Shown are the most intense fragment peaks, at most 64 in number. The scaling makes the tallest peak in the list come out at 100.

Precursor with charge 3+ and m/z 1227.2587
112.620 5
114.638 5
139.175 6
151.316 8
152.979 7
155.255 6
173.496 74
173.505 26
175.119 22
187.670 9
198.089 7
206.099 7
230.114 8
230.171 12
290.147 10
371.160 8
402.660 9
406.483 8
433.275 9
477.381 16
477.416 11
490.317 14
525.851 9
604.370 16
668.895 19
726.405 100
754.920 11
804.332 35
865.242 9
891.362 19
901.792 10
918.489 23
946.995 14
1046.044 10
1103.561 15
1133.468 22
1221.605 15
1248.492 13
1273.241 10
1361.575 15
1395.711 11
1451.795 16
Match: (+304.21)-QNK(+304.21)VEEDGPTEGPTDILDQNSPQC(+57.02)EDR, 99%
Calculated mass: 3678.7565 Da | Error: -0.6 ppm | Bond coverage: 17 of 26 | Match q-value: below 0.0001 | Source protein: Leucine-rich repeat flightless-interacting protein 1 (Lrrfip1, Q3UZ39) | Organism: Mus musculus
Interpreted peaks:
  726.405 b7++
  804.332 y6
  918.489 b11++
  175.119 y1
  1133.468 y9
  891.362 y7
  668.895 b6++
  604.370 b5++
  1451.795 b7
  1103.561 b15++
  1361.575 y11
  490.317 b3++
  946.995 b12++
  1248.492 y10
  754.920 b8++
  290.147 y2
  1046.044 b14++
  433.275 b1
  371.160 int(DGPT)

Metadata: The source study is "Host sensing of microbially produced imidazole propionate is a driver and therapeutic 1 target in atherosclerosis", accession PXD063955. This sample is of Mus musculus origin. For digestion, trypsin was used. Acquisition details: instrument Orbitrap Fusion, fragmentation HCD.